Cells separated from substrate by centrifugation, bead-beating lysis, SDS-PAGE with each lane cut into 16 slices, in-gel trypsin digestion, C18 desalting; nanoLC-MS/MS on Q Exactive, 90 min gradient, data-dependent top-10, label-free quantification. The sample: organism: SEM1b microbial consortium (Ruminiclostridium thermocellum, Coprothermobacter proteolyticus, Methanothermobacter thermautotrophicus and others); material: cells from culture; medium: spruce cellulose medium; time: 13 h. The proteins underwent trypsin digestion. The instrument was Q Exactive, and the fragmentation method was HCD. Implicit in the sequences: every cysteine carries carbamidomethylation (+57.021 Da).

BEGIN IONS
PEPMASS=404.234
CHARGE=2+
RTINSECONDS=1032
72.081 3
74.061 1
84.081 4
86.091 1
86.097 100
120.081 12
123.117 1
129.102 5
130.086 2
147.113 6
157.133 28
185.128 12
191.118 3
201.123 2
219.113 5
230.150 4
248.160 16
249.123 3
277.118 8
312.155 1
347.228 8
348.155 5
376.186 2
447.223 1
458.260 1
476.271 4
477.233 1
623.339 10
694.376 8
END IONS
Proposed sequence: LAFEVTK
Est. probability: 99%
PTMs: none | Monoisotopic mass: 806.4538 Da | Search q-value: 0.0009 | Neutral mass: 806.453 Da
Peak identities: {"immonium V": 72.081, "immonium T": 74.061, "immonium K-NH3": 84.081, "immonium L/I": 86.097, "immonium F": 120.081, "y1-H2O": 129.102, "y1-NH3": 130.086, "y1": 147.113, "a2": 157.133, "b2": 185.128, "internal-AF-CO": 191.118, "internal-VT": 201.123, "internal-AF": 219.113, "y2-H2O": 230.150, "y2": 248.160, "internal-FE-CO": 249.123, "internal-FE": 277.118, "y3": 347.228, "internal-AFE": 348.155, "internal-FEV": 376.186, "internal-AFEV": 447.223, "y4-H2O": 458.260, "y4": 476.271, "internal-FEVT": 477.233, "y5": 623.339, "y6": 694.376}